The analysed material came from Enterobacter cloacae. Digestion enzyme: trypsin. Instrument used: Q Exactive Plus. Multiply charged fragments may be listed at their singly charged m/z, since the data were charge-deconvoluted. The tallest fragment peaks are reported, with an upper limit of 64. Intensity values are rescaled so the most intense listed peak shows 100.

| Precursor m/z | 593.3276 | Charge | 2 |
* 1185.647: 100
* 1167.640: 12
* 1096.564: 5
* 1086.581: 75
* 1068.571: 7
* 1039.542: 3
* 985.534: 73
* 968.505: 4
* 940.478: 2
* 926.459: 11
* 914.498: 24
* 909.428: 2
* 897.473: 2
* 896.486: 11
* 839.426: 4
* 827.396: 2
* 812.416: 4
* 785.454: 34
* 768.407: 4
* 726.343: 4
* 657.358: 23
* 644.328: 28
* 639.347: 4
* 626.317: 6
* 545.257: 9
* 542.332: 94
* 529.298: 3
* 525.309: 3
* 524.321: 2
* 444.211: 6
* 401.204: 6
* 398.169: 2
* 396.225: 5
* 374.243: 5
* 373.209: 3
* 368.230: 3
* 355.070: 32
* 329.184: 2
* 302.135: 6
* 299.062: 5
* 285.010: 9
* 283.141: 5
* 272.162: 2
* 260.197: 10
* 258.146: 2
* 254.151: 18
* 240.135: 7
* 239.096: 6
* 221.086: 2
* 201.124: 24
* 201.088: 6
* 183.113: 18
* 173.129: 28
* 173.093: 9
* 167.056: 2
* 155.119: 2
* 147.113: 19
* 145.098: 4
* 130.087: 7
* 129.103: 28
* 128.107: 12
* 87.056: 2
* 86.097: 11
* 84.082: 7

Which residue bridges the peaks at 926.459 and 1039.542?
The difference is 113.083, which corresponds to leucine or isoleucine (L/I), residue mass 113.084.

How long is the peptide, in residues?
11 amino acid residues.

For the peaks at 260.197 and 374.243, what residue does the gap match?
Peak-to-peak difference 114.046; matches asparagine (N), residue mass 114.043.

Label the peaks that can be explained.
147.113 y1 +K, 260.197 y2 +L, 374.243 y3 +N, 542.332 y5 +PA, 657.358 y6 +D, 329.184 y6^2, 785.454 y7 +K, 914.498 y8 +E, 985.534 y9 +A, 1086.581 y10 +T, 201.124 b2 +VT, 272.162 b3 +A, 401.204 b4 +E, 529.298 b5 +K, 644.328 b6 +D, 812.416 b8 +PA, 926.459 b9 +N, 1039.542 b10 +L, 129.103 y1-H2O, 130.087 y1-NH3, 525.309 y5-NH3, 639.347 y6-H2O, 896.486 y8-H2O, 897.473 y8-NH3, 968.505 y9-NH3, 1068.571 y10-H2O, 183.113 b2-H2O, 254.151 b3-H2O, 626.317 b6-H2O, 909.428 b9-NH3, 173.129 a2, 373.209 a4, 1185.647 p, 145.098 internal TA-CO, 173.093 internal TA, 201.088 internal AE, 240.135 internal EK-H2O, 258.146 internal EK, 283.141 internal PAN, 302.135 internal TAE, 396.225 internal PANL, 398.169 internal DPAN, 444.211 internal AEKD, 84.082 imm. K-NH3, 86.097 imm. L/I, 87.056 imm. N

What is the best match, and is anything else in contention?
VTAEKDPANLK
How sure: 0.99
Runners-up: n/a

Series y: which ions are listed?
y1, y2, y3, y5, y6, y7, y8, y9 and y10.

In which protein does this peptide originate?
Glyceraldehyde-3-phosphate dehydrogenase (gapA, A0A144BID5), residues 74 to 84; the same sequence is also encoded elsewhere (other genes: 2).